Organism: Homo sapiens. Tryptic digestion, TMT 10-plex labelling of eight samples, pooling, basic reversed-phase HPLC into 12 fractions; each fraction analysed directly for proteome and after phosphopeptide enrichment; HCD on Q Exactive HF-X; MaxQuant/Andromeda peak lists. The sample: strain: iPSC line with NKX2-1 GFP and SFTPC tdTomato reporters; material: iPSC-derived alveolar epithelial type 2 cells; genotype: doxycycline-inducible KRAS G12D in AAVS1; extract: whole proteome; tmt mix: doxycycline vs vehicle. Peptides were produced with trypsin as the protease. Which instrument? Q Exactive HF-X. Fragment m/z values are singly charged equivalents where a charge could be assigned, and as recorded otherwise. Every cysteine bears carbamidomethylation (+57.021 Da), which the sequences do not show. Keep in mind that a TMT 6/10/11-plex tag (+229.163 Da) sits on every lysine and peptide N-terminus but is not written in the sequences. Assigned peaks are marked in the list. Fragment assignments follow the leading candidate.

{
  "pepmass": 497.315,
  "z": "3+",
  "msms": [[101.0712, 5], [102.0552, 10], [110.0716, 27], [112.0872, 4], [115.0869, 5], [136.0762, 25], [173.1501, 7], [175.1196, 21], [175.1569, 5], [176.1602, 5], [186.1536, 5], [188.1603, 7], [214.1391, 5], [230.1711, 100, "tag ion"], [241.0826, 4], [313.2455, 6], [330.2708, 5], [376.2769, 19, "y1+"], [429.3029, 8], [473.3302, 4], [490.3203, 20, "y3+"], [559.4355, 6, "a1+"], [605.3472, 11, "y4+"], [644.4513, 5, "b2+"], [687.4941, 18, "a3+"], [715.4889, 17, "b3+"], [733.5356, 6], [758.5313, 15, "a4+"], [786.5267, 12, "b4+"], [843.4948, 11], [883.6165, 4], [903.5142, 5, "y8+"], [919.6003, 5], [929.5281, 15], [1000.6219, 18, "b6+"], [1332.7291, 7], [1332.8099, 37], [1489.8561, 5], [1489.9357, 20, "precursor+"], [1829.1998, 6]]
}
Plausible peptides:
#1 KGAAVDGGK	0.99
Modifications: only the fixed ones | Formula: C57[13C]12H119N14[15N]3O18 | Calculated mass: 1488.9233 Da | Explained intensity: 51%